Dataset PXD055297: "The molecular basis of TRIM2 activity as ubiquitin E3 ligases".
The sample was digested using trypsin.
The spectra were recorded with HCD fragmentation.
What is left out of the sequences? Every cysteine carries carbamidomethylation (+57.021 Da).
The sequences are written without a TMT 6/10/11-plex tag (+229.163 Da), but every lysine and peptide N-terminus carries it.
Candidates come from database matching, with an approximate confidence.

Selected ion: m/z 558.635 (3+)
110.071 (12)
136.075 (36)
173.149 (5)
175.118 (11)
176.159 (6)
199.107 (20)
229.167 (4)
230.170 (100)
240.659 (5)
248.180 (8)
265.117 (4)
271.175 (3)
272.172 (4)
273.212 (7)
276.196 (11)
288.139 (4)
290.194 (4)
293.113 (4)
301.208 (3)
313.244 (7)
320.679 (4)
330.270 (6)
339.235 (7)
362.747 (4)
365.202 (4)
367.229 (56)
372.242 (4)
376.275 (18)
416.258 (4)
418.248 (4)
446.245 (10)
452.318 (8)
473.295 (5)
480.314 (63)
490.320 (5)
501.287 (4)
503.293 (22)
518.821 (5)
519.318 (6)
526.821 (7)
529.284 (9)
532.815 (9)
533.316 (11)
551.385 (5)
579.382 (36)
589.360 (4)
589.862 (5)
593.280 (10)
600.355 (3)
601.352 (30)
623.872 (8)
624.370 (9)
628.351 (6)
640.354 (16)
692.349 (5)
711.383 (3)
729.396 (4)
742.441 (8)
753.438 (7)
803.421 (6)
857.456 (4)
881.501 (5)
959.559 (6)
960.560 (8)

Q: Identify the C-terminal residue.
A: Arginine, written R.

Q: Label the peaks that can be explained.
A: y1 +R at 175.118, y3 +QI at 416.258, y4 +S at 503.293, y5 +H at 640.354, y5++ at 320.679, y6 +L at 753.438, y7 +Q at 881.501, b2 +DT at 446.245, b3 +M[Oxidation] at 593.280, b4 +V at 692.349, y2-NH3 at 271.175, b3-CH4SO at 529.284, b4-CH4SO at 628.351, b5-CH4SO at 729.396, b6-CH4SO at 857.456, a2 at 418.248, imm(H) at 110.071, tag ion at 230.170

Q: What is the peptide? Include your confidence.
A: DTM[Oxidation]VTQLHSQIR
Conf.: secure, 99%
Alternatives: nothing close

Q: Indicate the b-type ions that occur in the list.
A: b2, b3 and b4.